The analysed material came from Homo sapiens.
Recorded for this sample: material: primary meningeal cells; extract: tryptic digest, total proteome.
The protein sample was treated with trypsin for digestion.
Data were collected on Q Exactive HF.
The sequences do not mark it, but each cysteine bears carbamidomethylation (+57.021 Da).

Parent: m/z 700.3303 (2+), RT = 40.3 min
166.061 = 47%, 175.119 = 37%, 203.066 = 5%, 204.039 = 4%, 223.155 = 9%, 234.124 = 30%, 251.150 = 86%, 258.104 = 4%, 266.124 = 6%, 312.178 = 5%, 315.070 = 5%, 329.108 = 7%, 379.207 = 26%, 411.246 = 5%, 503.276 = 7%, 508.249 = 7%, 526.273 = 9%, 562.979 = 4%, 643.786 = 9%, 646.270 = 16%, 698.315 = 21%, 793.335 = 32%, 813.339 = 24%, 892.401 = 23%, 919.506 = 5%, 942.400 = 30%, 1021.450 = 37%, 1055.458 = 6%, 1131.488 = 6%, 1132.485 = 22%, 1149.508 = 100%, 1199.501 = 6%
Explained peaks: 175.119 is y1 | 312.178 is y2 | 646.270 is y5 | 793.335 is y6 | 892.401 is y7 | 1021.450 is y8 | 1149.508 is y9 | 643.786 is y10(2+) | 251.150 is b2 | 379.207 is b3 | 508.249 is b4 | 1131.488 is y9-18 | 1132.485 is y9-17 | 223.155 is a2 | 266.124 is internal HQ
Top hit: IHQEVFSSCHR
Probability correct: 99%
Mods: only the fixed ones
Formula: C59H90N20O18S
Calculated mass: 1398.6463 Da
Error: -0.2 ppm
Bond coverage: 8 of 10
Neutral mass: 1398.646 Da